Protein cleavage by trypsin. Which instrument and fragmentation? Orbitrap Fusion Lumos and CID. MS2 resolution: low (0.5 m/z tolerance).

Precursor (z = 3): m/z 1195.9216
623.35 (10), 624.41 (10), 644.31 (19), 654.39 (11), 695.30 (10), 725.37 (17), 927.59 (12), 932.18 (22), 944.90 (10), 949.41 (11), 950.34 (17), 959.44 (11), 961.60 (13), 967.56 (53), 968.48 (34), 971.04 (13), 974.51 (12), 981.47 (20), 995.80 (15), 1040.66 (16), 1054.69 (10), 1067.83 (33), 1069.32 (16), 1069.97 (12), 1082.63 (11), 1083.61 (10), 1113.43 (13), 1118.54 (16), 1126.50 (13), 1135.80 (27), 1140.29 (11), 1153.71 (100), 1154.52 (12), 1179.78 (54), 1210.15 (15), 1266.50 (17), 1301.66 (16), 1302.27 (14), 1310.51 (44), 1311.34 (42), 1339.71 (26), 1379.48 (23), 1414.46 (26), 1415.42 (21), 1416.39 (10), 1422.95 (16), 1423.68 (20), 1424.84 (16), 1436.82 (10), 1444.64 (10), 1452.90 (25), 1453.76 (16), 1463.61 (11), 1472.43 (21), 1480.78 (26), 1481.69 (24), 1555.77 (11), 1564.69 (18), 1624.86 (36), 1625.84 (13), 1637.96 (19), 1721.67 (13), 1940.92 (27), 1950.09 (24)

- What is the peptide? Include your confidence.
  GC[+57.0215]LQGQDAHSVWIGDVLIRPTAEDIETFESNK
Certainty: near certain, 99%

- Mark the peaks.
  - 624.41: y5
- 644.31: b6
- 725.37: y6
- 932.18: y16^2
- 967.56: y8 or b9
- 1054.69: b10
- 1067.83: y19^2
- 1082.63: y9
- 1083.61: y9 M+1
- 1153.71: b11
- 1154.52: b11 M+1
- 1310.51: y23^2 or b24^2
- 1339.71: b12
- 1414.46: y25^2
- 1452.90: b13
- 1453.76: b13 M+1
- 1480.78: y13
- 1481.69: y13 M+1
- 1564.69: y28^2
- 1624.86: b15
- 1625.84: b15 M+1
- 1950.09: b18

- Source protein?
  FeS assembly protein SufD (H641_00252, U1FGT6), residues 270 to 301 (other genes whose proteins hold it: 1).

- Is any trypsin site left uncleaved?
  Count: 0.